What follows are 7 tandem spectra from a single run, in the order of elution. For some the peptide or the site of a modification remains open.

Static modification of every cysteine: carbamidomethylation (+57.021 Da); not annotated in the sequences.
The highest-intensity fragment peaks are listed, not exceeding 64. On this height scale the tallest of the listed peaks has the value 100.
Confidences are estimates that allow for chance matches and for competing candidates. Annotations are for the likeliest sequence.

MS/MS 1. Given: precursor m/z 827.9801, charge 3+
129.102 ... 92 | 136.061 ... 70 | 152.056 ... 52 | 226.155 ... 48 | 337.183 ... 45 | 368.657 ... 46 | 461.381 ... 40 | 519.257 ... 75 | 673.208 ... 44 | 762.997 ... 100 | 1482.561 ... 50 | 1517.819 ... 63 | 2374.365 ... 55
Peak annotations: 519.257 is y4 | 226.155 is b2 | 337.183 is b3-H2O
What it could be:
1. KPEDS[Phospho]ERDS[Phospho]DEEEEKSQER [weak, 55%]
2. other [weak, 45%]

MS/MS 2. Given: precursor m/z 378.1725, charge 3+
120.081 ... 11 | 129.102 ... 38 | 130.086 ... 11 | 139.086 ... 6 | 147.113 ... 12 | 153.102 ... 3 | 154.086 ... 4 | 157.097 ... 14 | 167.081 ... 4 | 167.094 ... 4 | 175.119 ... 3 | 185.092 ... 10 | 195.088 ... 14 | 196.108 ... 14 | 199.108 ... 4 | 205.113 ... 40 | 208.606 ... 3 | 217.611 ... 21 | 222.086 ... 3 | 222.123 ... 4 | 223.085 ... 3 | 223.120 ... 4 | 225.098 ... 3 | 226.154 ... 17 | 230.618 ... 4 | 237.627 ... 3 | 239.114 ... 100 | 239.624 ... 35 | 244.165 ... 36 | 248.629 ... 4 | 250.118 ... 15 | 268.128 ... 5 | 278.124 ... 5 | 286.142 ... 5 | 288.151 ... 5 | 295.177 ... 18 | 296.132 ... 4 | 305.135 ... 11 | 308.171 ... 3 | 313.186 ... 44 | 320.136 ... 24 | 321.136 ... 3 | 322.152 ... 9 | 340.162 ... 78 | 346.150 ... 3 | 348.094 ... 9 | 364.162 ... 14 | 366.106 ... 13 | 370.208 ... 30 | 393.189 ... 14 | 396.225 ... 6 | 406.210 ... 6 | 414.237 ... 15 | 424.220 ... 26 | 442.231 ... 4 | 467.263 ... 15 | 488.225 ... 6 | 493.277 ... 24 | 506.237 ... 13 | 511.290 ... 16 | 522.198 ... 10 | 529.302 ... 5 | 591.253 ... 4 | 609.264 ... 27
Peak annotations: 239.114 is b2 | 340.162 is b3 | 313.186 is y3-H3PO4 | 129.102 is y1-H2O | 244.165 is y2 | 609.264 is y5 | 226.154 is y2-H2O | 511.290 is y5-H3PO4 | 414.237 is y4-H3PO4 | 157.097 is y3-H3PO4(2+) | 366.106 is internal PTS[Phospho] | 506.237 is b5-H2O | 147.113 is y1 | 130.086 is y1-NH3 | 305.135 is y5(2+) | 185.092 is internal PS | 348.094 is internal PTS[Phospho]-H2O | 322.152 is b3-H2O | 268.128 is internal TPS-H2O | 286.142 is internal TPS | 296.132 is y5-H2O(2+) | 199.108 is internal TP | 591.253 is y5-H2O | 167.081 is internal PS-H2O
What it could be:
1. THTPSPTS[Phospho]PK [very strong, 98%]
Mods: phosphorylation on S8; Elemental formula: C45H74N13O19P; Source protein: Adenylyl cyclase-associated protein 2 (Cap2, Q9CYT6)

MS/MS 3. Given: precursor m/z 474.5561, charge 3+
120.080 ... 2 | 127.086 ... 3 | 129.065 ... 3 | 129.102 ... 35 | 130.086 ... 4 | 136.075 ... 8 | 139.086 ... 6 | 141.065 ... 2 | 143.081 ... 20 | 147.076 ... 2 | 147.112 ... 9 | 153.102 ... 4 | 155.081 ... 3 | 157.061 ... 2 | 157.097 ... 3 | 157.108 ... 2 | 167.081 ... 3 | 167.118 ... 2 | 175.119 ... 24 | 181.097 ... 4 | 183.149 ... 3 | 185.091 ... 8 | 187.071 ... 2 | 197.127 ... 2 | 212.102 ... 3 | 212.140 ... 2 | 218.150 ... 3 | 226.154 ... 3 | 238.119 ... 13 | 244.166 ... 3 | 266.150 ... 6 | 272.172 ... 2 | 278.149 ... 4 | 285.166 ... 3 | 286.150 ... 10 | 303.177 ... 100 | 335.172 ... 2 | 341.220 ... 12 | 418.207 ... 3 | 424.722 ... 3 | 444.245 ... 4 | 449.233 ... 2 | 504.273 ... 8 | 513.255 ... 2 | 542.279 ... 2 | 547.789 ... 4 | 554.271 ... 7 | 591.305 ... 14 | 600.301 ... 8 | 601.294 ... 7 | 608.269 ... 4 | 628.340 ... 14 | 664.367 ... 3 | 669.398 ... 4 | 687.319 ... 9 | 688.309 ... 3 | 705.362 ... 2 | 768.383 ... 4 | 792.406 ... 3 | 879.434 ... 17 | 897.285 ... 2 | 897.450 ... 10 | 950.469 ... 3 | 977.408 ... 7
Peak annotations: 303.177 is y2 | 175.119 is y1 | 143.081 is b2 | 591.305 is y11-H3PO4(2+) | 628.340 is y5 | 286.150 is y2-NH3 | 504.273 is y9-H3PO4(2+) | 266.150 is y4(2+) | 547.789 is y10-H3PO4(2+) | 155.081 is internal GP | 285.166 is y2-H2O | 418.207 is y3 | 212.102 is b3-H2O | 127.086 is internal GP-CO | 157.108 is y1-H2O
What it could be:
1. AASSGPRS[Phospho]PLDQR [very strong, 98%]
Mods: phosphorylation on S8; Elemental formula: C54H93N20O23P; Source protein: Chromodomain-helicase-DNA-binding protein 1 (Chd1, P40201)

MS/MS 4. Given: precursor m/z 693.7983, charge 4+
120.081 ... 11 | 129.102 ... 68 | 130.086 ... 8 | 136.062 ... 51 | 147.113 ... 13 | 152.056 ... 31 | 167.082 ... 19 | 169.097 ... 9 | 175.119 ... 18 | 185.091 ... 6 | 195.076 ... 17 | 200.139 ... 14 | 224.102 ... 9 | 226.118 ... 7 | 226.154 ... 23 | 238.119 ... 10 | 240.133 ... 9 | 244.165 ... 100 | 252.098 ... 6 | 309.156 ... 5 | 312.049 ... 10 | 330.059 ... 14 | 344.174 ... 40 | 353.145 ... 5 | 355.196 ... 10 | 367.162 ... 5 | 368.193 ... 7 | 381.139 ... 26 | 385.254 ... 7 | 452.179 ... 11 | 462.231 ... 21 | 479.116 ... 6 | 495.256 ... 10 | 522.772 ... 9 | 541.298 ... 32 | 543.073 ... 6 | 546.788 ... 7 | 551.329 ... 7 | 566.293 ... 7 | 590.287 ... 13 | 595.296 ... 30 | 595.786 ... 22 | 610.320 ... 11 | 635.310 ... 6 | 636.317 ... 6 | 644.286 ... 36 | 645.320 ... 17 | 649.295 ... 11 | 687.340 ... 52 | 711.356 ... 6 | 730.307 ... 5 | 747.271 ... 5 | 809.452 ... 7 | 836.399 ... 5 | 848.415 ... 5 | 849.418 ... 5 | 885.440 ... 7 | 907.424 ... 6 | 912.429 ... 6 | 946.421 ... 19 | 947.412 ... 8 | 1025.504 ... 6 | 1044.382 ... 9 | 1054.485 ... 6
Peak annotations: 687.340 is y6 | 344.174 is y6(2+) | 462.231 is y4 | 175.119 is y1 | 200.139 is b2 | 590.287 is y5 | 649.295 is b13-NH3(2+) | 240.133 is internal PAA | 885.440 is y8 | 368.193 is internal PAAQ | 1025.504 is y10-H3PO4
What it could be:
1. AKPAAQSEEETATS[Phospho]PAAS[Phospho]PTPQSAER [weak, 55%]
2. AKPAAQSEEETAT[Phospho]SPAAS[Phospho]PTPQSAER [very weak, 10%]
3. AKPAAQSEEET[Phospho]ATSPAAS[Phospho]PTPQSAER [very weak, 10%]
4. AKPAAQSEEET[Phospho]ATS[Phospho]PAASPTPQSAER [very weak, 5%]
5. other [very weak, 20%]
Too few site-determining ions to place the modification firmly.

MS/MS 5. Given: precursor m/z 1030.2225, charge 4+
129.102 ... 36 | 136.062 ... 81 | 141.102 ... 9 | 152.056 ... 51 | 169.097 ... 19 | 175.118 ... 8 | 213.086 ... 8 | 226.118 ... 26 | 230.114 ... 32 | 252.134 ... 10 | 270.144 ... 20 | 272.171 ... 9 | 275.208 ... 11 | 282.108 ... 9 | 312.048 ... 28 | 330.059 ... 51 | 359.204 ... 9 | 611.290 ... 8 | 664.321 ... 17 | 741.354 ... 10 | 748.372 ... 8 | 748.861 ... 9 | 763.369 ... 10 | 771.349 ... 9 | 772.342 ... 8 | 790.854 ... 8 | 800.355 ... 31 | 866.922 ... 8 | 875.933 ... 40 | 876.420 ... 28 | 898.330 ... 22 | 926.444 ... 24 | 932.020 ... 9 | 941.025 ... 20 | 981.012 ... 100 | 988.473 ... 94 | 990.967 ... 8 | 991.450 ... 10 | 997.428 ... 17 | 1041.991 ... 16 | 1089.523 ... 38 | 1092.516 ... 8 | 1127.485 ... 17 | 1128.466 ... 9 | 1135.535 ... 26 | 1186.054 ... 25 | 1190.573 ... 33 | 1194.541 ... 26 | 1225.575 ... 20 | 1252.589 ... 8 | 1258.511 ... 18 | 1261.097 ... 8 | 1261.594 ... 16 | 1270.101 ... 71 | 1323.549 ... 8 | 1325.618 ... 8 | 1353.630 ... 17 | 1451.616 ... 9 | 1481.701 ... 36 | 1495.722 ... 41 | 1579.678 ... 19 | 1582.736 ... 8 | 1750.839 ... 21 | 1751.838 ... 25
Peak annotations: 988.473 is y9 | 1270.101 is y25(2+) | 1495.722 is y14 | 875.933 is y17(2+) | 1089.523 is y10 | 1481.701 is b13-H3PO4 | 1190.573 is y11 | 230.114 is b2 | 800.355 is b7-H3PO4 | 1135.535 is y22(2+) | 226.118 is internal PQ | 1186.054 is y23(2+) | 1751.838 is y17 13C | 926.444 is y18(2+) | 898.330 is b7 | 1750.839 is y17 | 1225.575 is b11-H3PO4 | 270.144 is internal PAT | 1579.678 is b13 | 169.097 is internal PA | 1353.630 is b12-H3PO4 | 664.321 is y12(2+) | 1261.594 is y25-NH3(2+) | 741.354 is b13-H3PO4(2+) | 763.369 is y7 | 252.134 is internal PAT-H2O | 1451.616 is b12 | 141.102 is internal PA-CO | 748.372 is y14(2+) | 1323.549 is b11 | 213.086 is b2-NH3 | 1582.736 is y15 | 866.922 is y17-H2O(2+) | 175.118 is y1 | 990.967 is y19(2+) | 1325.618 is y26-NH3(2+) | 1261.097 is y25-H2O(2+)
What it could be:
1. TQS[Phospho]EESRPQSLQQPATSTTETPASPAHTTPQTQNTSGR [weak, 55%]
2. TQSEES[Phospho]RPQSLQQPATSTTETPASPAHTTPQTQNTSGR [very weak, 35%]
Too few site-determining ions to place the modification firmly.
Source protein: Cyclic AMP-dependent transcription factor ATF-2 (Atf2, P16951)

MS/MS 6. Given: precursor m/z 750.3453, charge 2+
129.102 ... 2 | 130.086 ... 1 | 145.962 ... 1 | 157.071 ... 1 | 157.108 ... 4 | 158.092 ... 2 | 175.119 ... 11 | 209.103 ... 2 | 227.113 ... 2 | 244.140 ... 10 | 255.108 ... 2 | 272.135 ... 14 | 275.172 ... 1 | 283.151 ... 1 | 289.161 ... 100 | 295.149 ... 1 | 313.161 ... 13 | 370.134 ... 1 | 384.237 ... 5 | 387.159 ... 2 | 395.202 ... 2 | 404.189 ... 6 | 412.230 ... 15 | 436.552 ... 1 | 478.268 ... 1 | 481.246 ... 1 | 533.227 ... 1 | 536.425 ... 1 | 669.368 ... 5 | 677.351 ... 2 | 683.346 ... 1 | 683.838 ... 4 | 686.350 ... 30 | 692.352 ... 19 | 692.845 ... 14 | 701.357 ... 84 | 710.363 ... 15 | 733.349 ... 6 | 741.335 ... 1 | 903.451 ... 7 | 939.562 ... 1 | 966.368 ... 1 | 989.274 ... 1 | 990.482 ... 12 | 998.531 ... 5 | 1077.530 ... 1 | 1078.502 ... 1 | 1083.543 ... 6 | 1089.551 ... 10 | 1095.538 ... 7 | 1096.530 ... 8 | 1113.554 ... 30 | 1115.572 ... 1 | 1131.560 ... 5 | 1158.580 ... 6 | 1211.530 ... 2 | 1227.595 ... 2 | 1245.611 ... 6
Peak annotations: 289.161 is y2 | 701.357 is precursor-H3PO4(2+) | 1113.554 is b11-H3PO4 | 412.230 is b4-H3PO4 | 272.135 is y2-NH3 | 313.161 is b3-H3PO4 | 990.482 is y9 | 175.119 is y1 | 244.140 is b2 | 1089.551 is y10 | 903.451 is y8 | 404.189 is y3 | 1158.580 is y11-H3PO4 | 733.349 is y6 | 1245.611 is y12-H3PO4 | 669.368 is b7-H3PO4 | 998.531 is b10-H3PO4 | 157.108 is y1-H2O | 1211.530 is b11 | 1227.595 is b12-H3PO4 | 227.113 is b2-NH3 | 387.159 is y3-NH3 | 158.092 is y1-NH3 | 533.227 is y4 | 741.335 is precursor-H2O(2+)
What it could be:
1. RSS[Phospho]VSGISLEDNR [very strong, 98%]
Mods: phosphorylation on S3; Elemental formula: C56H99N20O26P; Source protein: PDZ and LIM domain protein 4 (Pdlim4, P70271)

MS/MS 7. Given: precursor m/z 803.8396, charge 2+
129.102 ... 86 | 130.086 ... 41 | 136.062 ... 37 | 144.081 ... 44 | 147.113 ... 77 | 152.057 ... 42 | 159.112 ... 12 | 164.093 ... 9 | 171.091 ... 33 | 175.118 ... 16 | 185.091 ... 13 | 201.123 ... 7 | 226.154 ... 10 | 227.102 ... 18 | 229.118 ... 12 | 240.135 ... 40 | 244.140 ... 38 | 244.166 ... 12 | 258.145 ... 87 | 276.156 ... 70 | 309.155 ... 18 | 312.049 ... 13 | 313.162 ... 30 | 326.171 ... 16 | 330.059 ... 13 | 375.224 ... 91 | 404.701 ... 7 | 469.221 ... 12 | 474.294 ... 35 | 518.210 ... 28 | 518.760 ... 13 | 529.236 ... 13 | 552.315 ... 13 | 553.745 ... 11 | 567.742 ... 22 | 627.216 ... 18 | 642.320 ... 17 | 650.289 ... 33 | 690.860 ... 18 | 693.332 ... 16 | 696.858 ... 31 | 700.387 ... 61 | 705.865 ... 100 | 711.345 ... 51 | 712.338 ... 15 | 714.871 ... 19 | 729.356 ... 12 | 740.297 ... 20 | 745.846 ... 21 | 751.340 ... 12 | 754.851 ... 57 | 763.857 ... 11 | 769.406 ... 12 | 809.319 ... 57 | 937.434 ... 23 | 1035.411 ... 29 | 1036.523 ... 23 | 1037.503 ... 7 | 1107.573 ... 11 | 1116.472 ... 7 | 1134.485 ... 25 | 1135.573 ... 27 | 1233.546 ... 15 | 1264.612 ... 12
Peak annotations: 375.224 is y3 | 258.145 is y2-H2O | 129.102 is y1-H2O | 147.113 is y1 | 276.156 is y2 | 700.387 is y6 | 809.319 is b7-H3PO4 | 754.851 is precursor-H3PO4(2+) | 130.086 is y1-NH3 | 244.140 is b2 | 474.294 is y4 | 313.162 is b3-H3PO4 | 1035.411 is b9-H3PO4 | 518.210 is b9-H3PO4(2+) | 1134.485 is b10-H3PO4 | 567.742 is b10-H3PO4(2+) | 740.297 is b6 | 627.216 is b5 | 227.102 is internal PE | 642.320 is b6-H3PO4 | 326.171 is internal PEV | 1233.546 is b11-H3PO4 | 529.236 is b5-H3PO4 | 229.118 is internal EV | 769.406 is y7-H3PO4 | 201.123 is internal EV-CO
What it could be:
1. RSS[Phospho]SELS[Phospho]PEVVEK [moderate, 70%]
2. RSSS[Phospho]ELS[Phospho]PEVVEK [very weak, 20%]
3. RS[Phospho]SSELS[Phospho]PEVVEK [very weak, 10%]
Too few site-determining ions to place the modification firmly.
Source protein: Serine/arginine repetitive matrix protein 2 (Srrm2, Q8BTI8)

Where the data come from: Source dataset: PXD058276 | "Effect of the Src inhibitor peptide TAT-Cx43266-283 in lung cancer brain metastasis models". Organism(s): Mus musculus. The study tests whether the Src inhibitor peptide TAT-Cx43266-283 acts against lung cancer brain metastasis, using cancer stem cells from the murine LLC lung cancer line in vitro and as intracranial implants in immunocompetent mice. Phosphoproteomics of cells or brain tumour tissue was used to find signalling pathways changed by the peptide. Proteins were subjected to digestion with trypsin. Instrument of acquisition: Q Exactive.